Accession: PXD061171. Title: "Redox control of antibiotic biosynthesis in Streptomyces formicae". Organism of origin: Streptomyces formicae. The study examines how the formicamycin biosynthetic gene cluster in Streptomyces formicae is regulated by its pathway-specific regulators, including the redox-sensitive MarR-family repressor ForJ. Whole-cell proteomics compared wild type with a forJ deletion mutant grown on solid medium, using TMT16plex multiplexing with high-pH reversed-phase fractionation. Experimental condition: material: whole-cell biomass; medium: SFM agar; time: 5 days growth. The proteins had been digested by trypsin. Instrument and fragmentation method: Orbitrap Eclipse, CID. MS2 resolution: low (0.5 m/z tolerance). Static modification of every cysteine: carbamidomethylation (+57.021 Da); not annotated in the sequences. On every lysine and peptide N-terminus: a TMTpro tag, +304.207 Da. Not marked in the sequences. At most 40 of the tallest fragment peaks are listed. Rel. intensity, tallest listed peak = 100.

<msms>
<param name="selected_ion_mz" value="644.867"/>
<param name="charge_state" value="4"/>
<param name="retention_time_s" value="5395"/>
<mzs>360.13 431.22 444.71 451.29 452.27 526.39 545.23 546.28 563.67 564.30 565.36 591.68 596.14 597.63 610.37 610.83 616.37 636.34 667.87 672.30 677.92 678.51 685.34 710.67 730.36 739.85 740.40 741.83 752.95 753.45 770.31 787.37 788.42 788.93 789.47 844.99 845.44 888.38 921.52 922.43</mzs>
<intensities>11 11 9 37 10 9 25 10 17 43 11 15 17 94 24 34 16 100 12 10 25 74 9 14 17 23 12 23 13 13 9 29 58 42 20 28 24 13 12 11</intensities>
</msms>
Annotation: 360.13 is y3 +GQR, 431.22 is y4 +A, 545.23 is y5 +N, 616.37 is y6 +A, 730.36 is y7 +N, 787.37 is y8 +G, 888.38 is y9 +T, 667.87 is b9++, 752.95 is b11++ +IG, 788.42 is b12++ +A, 844.99 is b13++ +L, 770.31 is y8-NH3, 546.28 is y5 isotope
First choice: LLLVHPEVEIGALTGNANAGQR
Est. probability: 99%
Could also be: none close
Calculated monoisotopic mass: 2575.4407 Da
Neutral mass: 2575.439 Da
Stretches of unproven order: L1-E9, I10-G11, G20-R22